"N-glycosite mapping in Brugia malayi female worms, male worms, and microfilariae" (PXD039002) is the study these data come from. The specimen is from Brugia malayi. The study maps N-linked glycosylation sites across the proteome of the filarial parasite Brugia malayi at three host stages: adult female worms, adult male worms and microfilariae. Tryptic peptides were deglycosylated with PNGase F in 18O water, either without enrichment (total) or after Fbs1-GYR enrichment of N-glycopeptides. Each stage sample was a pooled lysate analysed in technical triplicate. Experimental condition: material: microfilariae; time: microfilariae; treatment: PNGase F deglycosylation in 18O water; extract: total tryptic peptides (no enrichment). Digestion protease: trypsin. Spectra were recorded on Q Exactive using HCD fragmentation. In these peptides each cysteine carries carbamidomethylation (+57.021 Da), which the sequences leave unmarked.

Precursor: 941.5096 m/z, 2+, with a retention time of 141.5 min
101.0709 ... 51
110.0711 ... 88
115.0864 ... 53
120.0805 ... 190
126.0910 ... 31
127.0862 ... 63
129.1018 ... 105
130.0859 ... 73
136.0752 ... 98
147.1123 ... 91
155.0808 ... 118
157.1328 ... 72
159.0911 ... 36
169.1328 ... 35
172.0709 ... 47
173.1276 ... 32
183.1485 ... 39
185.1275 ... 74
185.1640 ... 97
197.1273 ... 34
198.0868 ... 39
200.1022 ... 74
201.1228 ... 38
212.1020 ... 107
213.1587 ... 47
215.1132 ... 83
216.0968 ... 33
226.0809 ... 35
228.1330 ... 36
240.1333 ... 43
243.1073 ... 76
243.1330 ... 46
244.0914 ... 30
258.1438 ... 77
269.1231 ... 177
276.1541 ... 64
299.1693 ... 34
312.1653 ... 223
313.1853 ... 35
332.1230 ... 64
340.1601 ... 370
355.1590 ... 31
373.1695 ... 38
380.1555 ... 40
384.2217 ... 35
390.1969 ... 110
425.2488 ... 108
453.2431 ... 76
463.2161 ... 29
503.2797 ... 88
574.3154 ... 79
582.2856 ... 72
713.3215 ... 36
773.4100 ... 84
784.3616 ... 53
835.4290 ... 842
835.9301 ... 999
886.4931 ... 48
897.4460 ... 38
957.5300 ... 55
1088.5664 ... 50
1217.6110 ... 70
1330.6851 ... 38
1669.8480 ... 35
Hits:
  LVPGGGAIEMALAQALNEK: 0.99
Mods: none
Elemental formula: C82H140N22O26S
Error: +0.9 ppm
Explained intensity: 67%
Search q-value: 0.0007
Organism: Brugia malayi
Measured neutral mass: 1881.005 Da
Order not fixed by the main ion series: L1-V2, P3-A7, A13-Q14
What each peak is: Imm-Q at 101.0709 | y(1)-H2O at 129.1018 | y(1)-NH3 at 130.0859 | y(1) at 147.1123 | int(GGG) at 172.0709 | a(2) at 185.1640 | int(PGG) at 212.1020 | b(2) at 213.1587 | int(GGGA) at 243.1073 | y(2)-H2O at 258.1438 | int(PGGG) at 269.1231 | y(2) at 276.1541 | int(ALN) at 299.1693 | int(LAQ) at 313.1853 | int(EMA) at 332.1230 | int(PGGGA) at 340.1601 | y(3)-NH3 at 373.1695 | int(ALAQ) at 384.2217 | y(3) at 390.1969 | int(PGGGAI) at 453.2431 | y(4) at 503.2797 | y(5) at 574.3154 | y(7) at 773.4100 | y(17)²⁺ at 835.4290 | y(17)²⁺ isotope at 835.9301 | y(8) at 886.4931 | y(9) at 957.5300 | y(10) at 1088.5664 | y(11) at 1217.6110 | y(12) at 1330.6851 | y(17) at 1669.8480